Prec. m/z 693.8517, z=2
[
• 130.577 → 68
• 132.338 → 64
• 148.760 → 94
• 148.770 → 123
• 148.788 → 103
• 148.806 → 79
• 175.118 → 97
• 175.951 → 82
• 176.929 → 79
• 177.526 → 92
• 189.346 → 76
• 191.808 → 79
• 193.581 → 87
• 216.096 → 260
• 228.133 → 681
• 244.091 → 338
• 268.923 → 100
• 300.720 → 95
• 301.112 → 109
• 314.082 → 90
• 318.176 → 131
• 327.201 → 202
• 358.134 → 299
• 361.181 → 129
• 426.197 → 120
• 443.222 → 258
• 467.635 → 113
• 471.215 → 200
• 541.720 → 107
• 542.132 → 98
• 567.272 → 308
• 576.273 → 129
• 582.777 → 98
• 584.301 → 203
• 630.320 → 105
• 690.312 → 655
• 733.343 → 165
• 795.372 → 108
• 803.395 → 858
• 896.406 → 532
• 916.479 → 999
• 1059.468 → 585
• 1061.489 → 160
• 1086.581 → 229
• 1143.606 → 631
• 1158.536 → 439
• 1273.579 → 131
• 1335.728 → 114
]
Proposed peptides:
1) (cam)-GEGGILINSQGER - 0.55
2) GE(cam)GGILINSQGER - 0.15
Precursor neutral mass: 1385.689 Da
Ion assignments, assuming the first: 916.479: y_8, 803.395: y_7, 228.133: internal IN, 690.312: y_6, 1143.606: y_11, 244.091: b_2, 358.134: b_4, 216.096: a_2, 443.222: a_5, 1086.581: y_10, 584.301: b_6, 471.215: b_5, 361.181: y_3, 576.273: y_5, 301.112: b_3, 175.118: y_1

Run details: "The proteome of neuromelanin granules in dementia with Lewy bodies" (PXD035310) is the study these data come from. The specimen is from Homo sapiens. Digestion of the proteins employed trypsin. Fragment spectra were generated by HCD and measured on Orbitrap Fusion Lumos.